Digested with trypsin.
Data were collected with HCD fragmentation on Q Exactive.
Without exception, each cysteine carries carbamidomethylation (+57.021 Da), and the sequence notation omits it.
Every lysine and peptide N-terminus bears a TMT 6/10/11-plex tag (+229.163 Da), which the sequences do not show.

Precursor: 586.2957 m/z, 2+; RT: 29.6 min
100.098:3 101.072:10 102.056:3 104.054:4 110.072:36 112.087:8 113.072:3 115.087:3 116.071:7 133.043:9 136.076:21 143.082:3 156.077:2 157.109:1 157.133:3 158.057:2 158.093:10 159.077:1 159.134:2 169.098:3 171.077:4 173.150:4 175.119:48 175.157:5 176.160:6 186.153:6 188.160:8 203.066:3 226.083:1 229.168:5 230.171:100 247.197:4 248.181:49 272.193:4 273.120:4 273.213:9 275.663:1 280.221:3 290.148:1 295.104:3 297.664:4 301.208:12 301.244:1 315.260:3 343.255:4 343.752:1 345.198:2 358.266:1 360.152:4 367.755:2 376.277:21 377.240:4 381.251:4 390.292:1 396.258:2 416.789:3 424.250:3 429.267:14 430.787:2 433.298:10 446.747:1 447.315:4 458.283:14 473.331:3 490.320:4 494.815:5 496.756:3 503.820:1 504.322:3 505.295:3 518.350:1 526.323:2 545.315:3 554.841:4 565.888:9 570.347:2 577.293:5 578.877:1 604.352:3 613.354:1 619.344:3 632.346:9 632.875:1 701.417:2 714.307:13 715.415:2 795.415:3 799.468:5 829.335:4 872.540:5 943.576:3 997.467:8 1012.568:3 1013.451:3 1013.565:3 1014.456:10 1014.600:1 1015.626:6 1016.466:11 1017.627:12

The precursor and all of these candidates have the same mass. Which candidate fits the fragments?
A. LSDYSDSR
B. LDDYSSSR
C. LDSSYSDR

Candidate C. Series b and y, matched ions: 6 for A, 6 for B and 10 for C.

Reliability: firm, 99%
Ions assigned:
112.087: Imm-R-NH3
136.076: Imm-Y
157.109: y(1)-H2O
158.093: y(1)-NH3
175.119: y(1)
230.171: tag ion
273.120: y(2)-NH3
290.148: y(2)
315.260: a(1)
343.255: b(1)
360.152: y(3)-NH3
458.283: b(2)
545.315: b(3)
577.293: precursor-H2O 2+
604.352: a(4)
632.346: b(4)
714.307: y(6)
795.415: b(5)
829.335: y(7)
997.467: b(7)